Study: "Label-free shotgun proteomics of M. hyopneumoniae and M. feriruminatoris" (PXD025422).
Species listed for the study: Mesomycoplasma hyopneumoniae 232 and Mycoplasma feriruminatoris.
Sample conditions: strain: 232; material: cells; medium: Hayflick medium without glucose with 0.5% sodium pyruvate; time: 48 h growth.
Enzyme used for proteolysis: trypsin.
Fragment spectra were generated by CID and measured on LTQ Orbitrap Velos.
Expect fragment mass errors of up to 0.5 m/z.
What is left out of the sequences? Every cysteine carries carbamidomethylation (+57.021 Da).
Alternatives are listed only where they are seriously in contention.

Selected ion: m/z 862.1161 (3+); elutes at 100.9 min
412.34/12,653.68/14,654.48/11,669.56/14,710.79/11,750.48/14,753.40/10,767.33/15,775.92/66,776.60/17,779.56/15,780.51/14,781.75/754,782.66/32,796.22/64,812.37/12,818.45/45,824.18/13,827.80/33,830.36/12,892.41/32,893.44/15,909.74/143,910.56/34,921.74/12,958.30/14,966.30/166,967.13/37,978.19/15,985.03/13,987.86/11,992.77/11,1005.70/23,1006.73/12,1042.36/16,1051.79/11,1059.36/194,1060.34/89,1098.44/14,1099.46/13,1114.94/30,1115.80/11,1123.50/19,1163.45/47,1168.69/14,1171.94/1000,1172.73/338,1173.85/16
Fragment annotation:
y20^2	1171.94
y20^3	781.75
y18^2	1059.36
y17^2	966.30
y16^2	909.74
y14^2	796.22
y8	892.41
y9	1005.70
y8 isotope	893.44
y9 isotope	1006.73
Candidate: NQPQWINLGNNHYILATFAELK
ID confidence: 99%
Modifications: none | Monoisotopic mass: 2583.3234 Da | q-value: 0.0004